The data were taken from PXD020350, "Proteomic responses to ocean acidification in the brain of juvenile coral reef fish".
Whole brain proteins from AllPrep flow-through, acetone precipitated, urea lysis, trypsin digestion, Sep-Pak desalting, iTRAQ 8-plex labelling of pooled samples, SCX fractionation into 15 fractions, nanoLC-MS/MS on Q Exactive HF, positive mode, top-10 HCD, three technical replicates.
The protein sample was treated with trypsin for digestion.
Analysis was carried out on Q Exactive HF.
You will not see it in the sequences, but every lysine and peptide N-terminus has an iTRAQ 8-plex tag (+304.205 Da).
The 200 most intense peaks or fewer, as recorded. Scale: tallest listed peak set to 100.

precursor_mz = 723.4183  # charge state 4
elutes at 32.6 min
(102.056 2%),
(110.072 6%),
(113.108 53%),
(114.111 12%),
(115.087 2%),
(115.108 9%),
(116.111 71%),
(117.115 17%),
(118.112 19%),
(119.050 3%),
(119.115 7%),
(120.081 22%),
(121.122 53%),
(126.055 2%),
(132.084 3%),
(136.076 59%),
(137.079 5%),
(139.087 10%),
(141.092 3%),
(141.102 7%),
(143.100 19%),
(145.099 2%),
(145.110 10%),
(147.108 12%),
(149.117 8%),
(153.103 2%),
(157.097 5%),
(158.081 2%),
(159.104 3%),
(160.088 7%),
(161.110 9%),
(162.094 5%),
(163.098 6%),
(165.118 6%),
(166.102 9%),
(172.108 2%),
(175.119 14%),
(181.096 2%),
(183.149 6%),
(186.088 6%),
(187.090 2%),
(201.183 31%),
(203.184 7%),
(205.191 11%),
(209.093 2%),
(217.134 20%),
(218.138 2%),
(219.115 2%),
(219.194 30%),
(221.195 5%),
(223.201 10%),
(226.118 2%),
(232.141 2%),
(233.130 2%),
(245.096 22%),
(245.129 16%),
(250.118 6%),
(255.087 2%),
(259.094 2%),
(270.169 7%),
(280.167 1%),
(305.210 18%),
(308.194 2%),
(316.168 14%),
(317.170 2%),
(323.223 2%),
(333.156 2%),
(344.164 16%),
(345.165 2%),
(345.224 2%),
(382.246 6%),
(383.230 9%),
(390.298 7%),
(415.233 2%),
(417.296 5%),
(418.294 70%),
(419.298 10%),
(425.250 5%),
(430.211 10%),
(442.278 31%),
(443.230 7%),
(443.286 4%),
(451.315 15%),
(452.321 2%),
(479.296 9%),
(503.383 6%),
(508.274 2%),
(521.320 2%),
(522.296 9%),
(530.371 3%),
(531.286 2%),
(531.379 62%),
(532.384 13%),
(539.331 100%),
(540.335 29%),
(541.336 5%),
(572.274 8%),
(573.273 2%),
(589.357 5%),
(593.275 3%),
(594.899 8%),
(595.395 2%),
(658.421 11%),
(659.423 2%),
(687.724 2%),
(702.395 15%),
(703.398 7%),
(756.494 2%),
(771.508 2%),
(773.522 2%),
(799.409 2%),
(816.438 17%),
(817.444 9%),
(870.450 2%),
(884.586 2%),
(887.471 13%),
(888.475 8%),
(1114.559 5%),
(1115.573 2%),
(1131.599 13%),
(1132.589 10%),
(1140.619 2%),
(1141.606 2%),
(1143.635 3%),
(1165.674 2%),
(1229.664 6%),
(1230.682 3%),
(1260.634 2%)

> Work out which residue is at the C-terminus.
R = arginine.

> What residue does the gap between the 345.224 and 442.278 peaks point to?
The spacing of 97.054 matches proline (P), whose residue mass is 97.053.

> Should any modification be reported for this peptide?
Yes. To be listed: oxidation on M7.

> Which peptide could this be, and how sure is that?
LIPQKPM(ox)VVEPFANYPPLGR [99%]

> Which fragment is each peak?
m/z 175.119: y1
m/z 232.141: y2
m/z 345.224: y3
m/z 442.278: y4
m/z 539.331: y5
m/z 270.169: y5++
m/z 702.395: y6
m/z 816.438: y7
m/z 887.471: y8
m/z 1131.599: y10
m/z 1260.634: y11
m/z 418.294: b1
m/z 531.379: b2
m/z 756.494: b4
m/z 594.899: b5++
m/z 425.250: y4-NH3
m/z 799.409: y7-NH3
m/z 870.450: y8-NH3
m/z 1114.559: y10-NH3
m/z 390.298: a1
m/z 503.383: a2
m/z 186.088: internal AN
m/z 217.134: internal PF-CO
m/z 219.115: internal FA
m/z 226.118: internal PQ
m/z 245.096: internal PM(ox)
m/z 245.129: internal PF
m/z 316.168: internal PFA
m/z 333.156: internal FAN
m/z 344.164: internal PM(ox)V
m/z 430.211: internal PFAN
m/z 443.230: internal PM(ox)VV
m/z 572.274: internal PM(ox)VVE
m/z 593.275: internal PFANY
m/z 658.421: internal PQK
m/z 771.508: internal IPQK
m/z 102.056: immonium E
m/z 136.076: immonium Y
m/z 113.108: reporter
m/z 114.111: reporter
m/z 115.108: reporter
m/z 116.111: reporter
m/z 117.115: reporter
m/z 118.112: reporter
m/z 119.115: reporter
m/z 121.122: reporter
m/z 137.079: immonium Y M+1
m/z 187.090: internal AN M+1
m/z 218.138: internal PF-CO M+1
m/z 317.170: internal PFA M+1
m/z 345.165: internal PM(ox)V M+1
m/z 419.298: b1 M+1
m/z 443.286: y4 M+1
m/z 532.384: b2 M+1
m/z 540.335: y5 M+1
m/z 541.336: y5 M+2
m/z 573.273: internal PM(ox)VVE M+1
m/z 595.395: b5++ M+1
m/z 659.423: internal PQK M+1
m/z 703.398: y6 M+1
m/z 817.444: y7 M+1
m/z 888.475: y8 M+1

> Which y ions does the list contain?
y1, y2, y3, y4, y5, y6, y7, y8, y10 and y11.

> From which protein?
Elongation factor 1-alpha-like (A0A3Q1G054), residues 394 to 413.